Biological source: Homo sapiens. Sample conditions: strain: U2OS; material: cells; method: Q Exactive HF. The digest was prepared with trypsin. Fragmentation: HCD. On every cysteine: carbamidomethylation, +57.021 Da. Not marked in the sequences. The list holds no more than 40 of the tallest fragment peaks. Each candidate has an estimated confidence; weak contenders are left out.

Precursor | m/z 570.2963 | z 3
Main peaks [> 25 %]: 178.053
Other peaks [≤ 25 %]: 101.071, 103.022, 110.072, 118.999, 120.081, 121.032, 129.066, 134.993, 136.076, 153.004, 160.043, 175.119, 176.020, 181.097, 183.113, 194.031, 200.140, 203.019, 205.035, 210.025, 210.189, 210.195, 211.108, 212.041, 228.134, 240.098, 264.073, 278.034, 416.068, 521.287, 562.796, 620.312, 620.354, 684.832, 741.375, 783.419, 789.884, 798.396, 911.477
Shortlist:
- INLEDNVQYVSMRK (99%)
Molecular formula: C73H121N21O24S
Monoisotopic mass: 1707.8614 Da
Backbone bonds with an ion: 8 of 13
Source protein: Transcription factor E2F6 (E2F6, O75461)
Location: 42-55
Taxon: Homo sapiens
Stretches of unproven order: I1-N2, N6-V7, S11-K14
Labelled peaks:
- y(12)++, 741.375
- y(7), 911.477
- b(2), 228.134
- b(7), 798.396
- y(6), 783.419
- immonium Y, 136.076
- y(4), 521.287
- y(10)++, 620.312
- y(11)++, 684.832
- y(5), 620.354
- y(13)-NH3++, 789.884
- a(2), 200.140
- immonium Q, 101.071
- b(2)-NH3, 211.108
- y(9)++, 562.796